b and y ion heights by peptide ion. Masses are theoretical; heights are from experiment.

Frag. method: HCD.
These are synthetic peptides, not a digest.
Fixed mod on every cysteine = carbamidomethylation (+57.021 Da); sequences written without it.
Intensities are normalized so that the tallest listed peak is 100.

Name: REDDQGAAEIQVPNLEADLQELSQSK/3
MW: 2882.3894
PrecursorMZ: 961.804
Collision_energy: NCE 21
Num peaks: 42
147.113 3 y1
234.145 11 y2
286.151 2 b2
362.203 7 y3
401.178 2 b3
422.183 4 b8++
449.235 21 y4
486.704 19 b9++
516.205 6 b4
543.247 29 b10++
559.788 2 y10++
562.320 7 y5
607.276 51 b11++
644.263 5 b5
656.810 63 b12++
691.362 7 y6
762.358 4 b14++
772.322 11 b7
786.399 100 y14++
818.900 9 b15++
819.421 26 y7
835.933 14 y15++
843.359 9 b8
883.421 5 b16++
899.963 3 y16++
918.940 4 b17++
932.505 6 y8
972.402 30 b9
976.453 2 b18++
1047.532 11 y9
1085.486 12 b10
1118.569 15 y10
1120.574 3 y21++
1161.546 3 b21++
1213.544 20 b11
1218.088 2 b22++
1247.611 13 y11
1312.613 55 b12
1360.695 4 y12
1474.738 2 y13
1523.708 2 b14
1571.791 50 y14

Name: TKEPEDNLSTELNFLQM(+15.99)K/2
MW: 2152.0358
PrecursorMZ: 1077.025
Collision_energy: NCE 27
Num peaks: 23
230.150 29 b2
294.148 26 y2
359.193 56 b3
422.207 22 y3
535.291 19 y4
585.288 7 b5
682.359 9 y5
700.315 42 b6
796.402 23 y6
866.425 19 b15++
897.933 100 y15++
909.486 19 y7
927.442 23 b8
930.455 7 b16++
962.454 39 y16++
1014.474 10 b9
1038.529 10 y8
1139.577 11 y9
1226.609 24 y10
1244.564 8 b11
1339.693 8 y11
1453.736 25 y12
1471.691 8 b13

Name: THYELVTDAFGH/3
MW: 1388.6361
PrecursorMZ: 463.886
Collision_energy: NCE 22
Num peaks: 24
156.077 11 y1
213.098 12 y2
216.106 1 y4++
239.114 6 b2
266.114 1 b4++
273.619 3 y5++
322.656 2 b5++
324.143 29 y6++
360.167 16 y3
372.190 7 b6++
373.677 3 y7++
402.177 2 b3
422.714 12 b7++
431.204 29 y4
480.227 1 b8++
531.220 22 b4
546.231 44 y5
644.304 100 b5
647.278 85 y6
743.372 40 b6
746.347 4 y7
844.420 2 b7
959.447 3 b8
1030.484 1 b9

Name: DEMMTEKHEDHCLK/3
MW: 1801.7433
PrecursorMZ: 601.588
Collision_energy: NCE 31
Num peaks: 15
147.113 16 y1
245.077 85 b2
260.197 5 y2
376.117 21 b3
420.228 7 y3
469.711 7 y7++
507.158 3 b4
533.759 13 y8++
598.280 14 y9++
648.804 69 y10++
672.313 7 y5
714.324 91 y11++
779.844 100 y12++
801.356 11 y6
938.415 18 y7

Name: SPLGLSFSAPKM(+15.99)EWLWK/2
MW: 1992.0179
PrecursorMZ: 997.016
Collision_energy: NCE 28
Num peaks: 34
147.113 14 y1
185.092 17 b2
298.176 14 b3
333.192 100 y2
355.198 55 b4
446.276 26 y3
468.282 70 b5
555.314 27 b6
632.355 26 y4
702.382 20 b7
761.398 12 y5
763.379 19 y12++
774.382 8 b14++
789.414 18 b8
819.921 17 y13++
830.924 19 b15++
848.432 45 y14++
860.451 38 b9
904.974 23 y15++
908.433 5 y6
923.963 26 b16++
953.500 20 y16++
1036.528 4 y7
1133.581 91 y8
1204.618 33 y9
1232.634 4 b12
1291.650 51 y10
1361.677 13 b13
1438.719 28 y11
1525.751 43 y12
1547.756 9 b14
1638.835 3 y13
1660.840 15 b15
1695.856 5 y14

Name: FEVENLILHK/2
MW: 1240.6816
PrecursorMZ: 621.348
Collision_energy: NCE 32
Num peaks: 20
147.113 9 y1
277.118 100 b2
284.172 35 y2
369.237 1 y6++
376.187 10 b3
397.256 25 y3
433.758 2 y7++
483.293 17 y8++
505.229 3 b4
510.340 16 y4
547.814 5 y9++
619.272 2 b5
623.424 9 y5
732.356 4 b6
737.467 25 y6
845.440 2 b7
866.509 39 y7
958.524 1 b8
965.578 58 y8
1094.620 8 y9

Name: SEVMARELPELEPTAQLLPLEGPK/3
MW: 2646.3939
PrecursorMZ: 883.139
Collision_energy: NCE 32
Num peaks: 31
147.113 3 y1
217.082 14 b2
244.166 6 y2
301.187 20 y3
316.150 8 b3
430.230 10 y4
458.731 2 b8++
507.258 3 b9++
543.314 3 y5
571.779 7 b10++
628.321 5 b11++
632.369 37 y12++
640.366 100 y6
674.329 4 b6
692.842 2 b12++
753.451 53 y7
803.372 13 b7
827.411 3 b15++
866.535 36 y8
916.456 48 b8
947.983 2 b17++
994.593 20 y9
1013.508 2 b9
1065.630 22 y10
1142.551 42 b10
1166.678 13 y11
1255.635 18 b11
1263.731 39 y12
1384.678 75 b12
1392.773 4 y13
1582.778 2 b14